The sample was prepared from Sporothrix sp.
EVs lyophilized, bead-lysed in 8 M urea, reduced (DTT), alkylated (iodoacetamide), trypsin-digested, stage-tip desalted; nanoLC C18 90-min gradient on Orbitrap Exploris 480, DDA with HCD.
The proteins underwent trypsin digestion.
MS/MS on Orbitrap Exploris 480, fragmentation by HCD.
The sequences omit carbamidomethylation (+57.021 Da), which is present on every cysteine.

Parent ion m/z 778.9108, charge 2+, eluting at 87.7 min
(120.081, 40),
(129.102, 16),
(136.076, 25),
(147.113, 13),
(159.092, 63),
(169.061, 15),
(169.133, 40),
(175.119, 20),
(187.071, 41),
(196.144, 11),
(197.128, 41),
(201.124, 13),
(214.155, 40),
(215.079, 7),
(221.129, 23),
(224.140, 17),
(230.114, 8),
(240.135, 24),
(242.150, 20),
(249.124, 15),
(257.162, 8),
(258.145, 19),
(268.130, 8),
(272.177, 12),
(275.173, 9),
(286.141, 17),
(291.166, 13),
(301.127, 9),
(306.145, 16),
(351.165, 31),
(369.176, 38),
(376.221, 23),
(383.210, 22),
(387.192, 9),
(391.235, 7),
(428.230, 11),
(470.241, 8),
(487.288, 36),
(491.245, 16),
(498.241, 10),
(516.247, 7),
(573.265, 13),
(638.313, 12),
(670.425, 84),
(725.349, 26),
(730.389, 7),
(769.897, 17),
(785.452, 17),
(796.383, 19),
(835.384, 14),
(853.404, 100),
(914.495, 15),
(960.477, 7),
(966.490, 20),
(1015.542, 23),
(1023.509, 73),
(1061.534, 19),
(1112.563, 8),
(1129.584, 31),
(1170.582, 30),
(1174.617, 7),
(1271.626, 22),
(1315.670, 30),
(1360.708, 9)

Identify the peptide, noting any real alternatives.
QLWNTEDPTALLR
Confidence: 99%

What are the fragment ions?
175.119 y1+, 670.425 y6+, 785.452 y7+, 914.495 y8+, 1015.542 y9+, 1129.584 y10+, 1315.670 y11+, 242.150 b2+, 428.230 b3+, 1112.563 y10-NH3+, 224.140 b2-H2O+, 214.155 a2+, 769.897 precursor-H2O++, 159.092 immonium W
Likely interfering peptide: EGVTFGIGASFDTQK/2 at m/z 778.88, with 147.113 y1+, 187.071 b2+, 275.173 y2+, 286.141 b3+, 376.221 y3+, 491.245 y4+, 638.313 y5+, 725.349 y6+, 796.383 y7+, 853.404 y8+, 966.490 y9+, 1023.509 y10+, 1170.582 y11+, 1271.626 y12+